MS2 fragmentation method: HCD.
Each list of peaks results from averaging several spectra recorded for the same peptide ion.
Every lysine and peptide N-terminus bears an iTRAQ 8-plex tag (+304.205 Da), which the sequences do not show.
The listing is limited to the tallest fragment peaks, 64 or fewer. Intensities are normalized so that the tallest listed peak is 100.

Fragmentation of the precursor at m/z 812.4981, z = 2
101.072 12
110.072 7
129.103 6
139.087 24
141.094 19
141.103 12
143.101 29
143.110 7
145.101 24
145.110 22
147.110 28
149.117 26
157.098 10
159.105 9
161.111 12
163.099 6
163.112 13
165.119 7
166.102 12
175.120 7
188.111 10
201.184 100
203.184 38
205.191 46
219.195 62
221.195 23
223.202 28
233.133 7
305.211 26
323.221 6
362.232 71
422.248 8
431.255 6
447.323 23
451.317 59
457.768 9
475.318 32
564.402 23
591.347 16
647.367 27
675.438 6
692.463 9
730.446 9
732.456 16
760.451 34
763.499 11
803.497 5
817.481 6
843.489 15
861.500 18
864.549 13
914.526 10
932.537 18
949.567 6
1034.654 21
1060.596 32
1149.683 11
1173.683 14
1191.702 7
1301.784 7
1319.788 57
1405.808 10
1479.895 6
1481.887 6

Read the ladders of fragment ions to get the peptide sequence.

Precursor m/z = 812.4981, charge = 2+, neutral mass = 1622.982 Da.

y ladder as read from the C-terminus, with water plus a proton (19.018) as the base:
y1 451.317: +432.299 = K(+304.21)
y2 564.402: +113.085 = L/I
y3 692.463: +128.061 = Q
y4 763.499: +71.036 = A
y5 864.549: +101.050 = T
y7 1034.654: +170.105 = a gap (could be A + V, or G + L/I, in either order)
y8 1149.683: +115.029 = D
How far from the last y ion to MH+? 474.31 = a gap (could be A + V, or G + L/I, after taking off the terminal +304.21, in either order)

The b series goes from the N-terminus, and its starting value is a proton (1.007):
b1 362.232: +361.225 = G with the terminal +304.21
b2 475.318: +113.086 = L/I
b4 647.367: +172.049 = a gap (could be D + G, in either order)
b5 760.451: +113.084 = L/I
b6 861.500: +101.049 = T
b7 932.537: +71.037 = A
b8 1060.596: +128.059 = Q
b9 1173.683: +113.087 = L/I
Beyond the last b ion, up to the whole peptide (MH+, less water): 432.30 = K(+304.21)

Given the precursor mass, the b ion at 647.367 and the y ion at 1034.654 break bonds that are 57.02 apart: G

Answer: the peptide is GIDGLTAQLK, with calculated mass 1622.982 Da. The masses do not tell L from I, so that choice is not read from the ladders.

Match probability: 99%
Annotated peaks: y1 (451.317) | y2 (564.402) | y3 (692.463) | y4 (763.499) | y5 (864.549) | y7 (1034.654) | y8 (1149.683) | b1 (362.232) | b2 (475.318) | b4 (647.367) | b5 (760.451) | b6 (861.500) | b7 (932.537) | b8 (1060.596) | b9 (1173.683) | y3-NH3 (675.438) | b6-H2O (843.489) | b7-H2O (914.526) | a2 (447.323) | a5 (732.456) | p-H2O^2+ (803.497) | imm. Q (101.072) | whole tag (305.211)